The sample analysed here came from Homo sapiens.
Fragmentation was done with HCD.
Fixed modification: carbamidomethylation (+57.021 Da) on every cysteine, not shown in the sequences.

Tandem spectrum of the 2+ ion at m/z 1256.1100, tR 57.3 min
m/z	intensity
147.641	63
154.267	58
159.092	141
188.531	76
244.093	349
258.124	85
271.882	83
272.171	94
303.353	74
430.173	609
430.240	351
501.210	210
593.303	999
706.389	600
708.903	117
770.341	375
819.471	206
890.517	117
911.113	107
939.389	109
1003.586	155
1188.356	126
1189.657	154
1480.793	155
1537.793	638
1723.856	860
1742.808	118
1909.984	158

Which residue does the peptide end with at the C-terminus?
R, arginine.

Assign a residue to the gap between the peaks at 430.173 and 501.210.
The residue mass of alanine (A) is 71.037, which matches the gap of 71.037.

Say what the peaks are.
159.092: immonium W
244.093: b2
258.124: internal-WA
272.171: y2
430.173: b3
430.240: y4
501.210: b4
593.303: y5
706.389: y6
770.341: b7-H2O
819.471: y7
890.517: y8
1003.586: y9
1189.657: y11
1480.793: y14
1537.793: y15
1723.856: y17
1909.984: y19

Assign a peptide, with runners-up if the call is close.
NEWATSVGEGGSFGELALIYGTPR
Probability: 99%
Could also be: none in contention